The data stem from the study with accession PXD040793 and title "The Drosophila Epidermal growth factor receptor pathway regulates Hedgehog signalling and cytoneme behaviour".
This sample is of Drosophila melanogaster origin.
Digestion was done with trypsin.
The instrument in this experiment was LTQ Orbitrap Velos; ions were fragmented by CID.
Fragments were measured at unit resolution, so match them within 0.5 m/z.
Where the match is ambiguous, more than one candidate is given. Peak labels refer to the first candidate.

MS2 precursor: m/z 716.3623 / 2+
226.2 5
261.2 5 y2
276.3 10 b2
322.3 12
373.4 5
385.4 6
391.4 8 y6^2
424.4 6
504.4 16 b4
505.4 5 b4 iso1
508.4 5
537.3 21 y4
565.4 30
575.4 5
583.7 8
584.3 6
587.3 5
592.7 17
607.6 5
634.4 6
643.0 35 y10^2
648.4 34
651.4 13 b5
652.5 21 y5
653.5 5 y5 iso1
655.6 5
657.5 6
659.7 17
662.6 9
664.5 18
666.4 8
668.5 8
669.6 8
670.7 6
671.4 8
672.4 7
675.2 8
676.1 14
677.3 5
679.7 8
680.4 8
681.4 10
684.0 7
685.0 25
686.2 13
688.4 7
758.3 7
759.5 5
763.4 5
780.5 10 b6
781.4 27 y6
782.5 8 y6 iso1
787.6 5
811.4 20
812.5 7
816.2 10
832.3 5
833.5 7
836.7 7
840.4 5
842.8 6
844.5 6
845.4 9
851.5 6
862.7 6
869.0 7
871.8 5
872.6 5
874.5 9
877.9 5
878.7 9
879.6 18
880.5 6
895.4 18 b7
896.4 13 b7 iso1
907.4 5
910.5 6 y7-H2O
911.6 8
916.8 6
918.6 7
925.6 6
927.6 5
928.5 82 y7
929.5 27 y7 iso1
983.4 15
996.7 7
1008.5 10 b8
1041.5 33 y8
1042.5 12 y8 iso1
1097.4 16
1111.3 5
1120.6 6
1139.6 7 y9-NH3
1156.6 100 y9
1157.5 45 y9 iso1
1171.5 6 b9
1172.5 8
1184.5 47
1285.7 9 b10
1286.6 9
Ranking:
* FKDIFEDLYNK (99%)
Modifications: none
Calculated monoisotopic mass: 1430.7082 Da
Bonds covered: 10 of 10
Neutral mass: 1430.710 Da
Residues the ladder does not order: none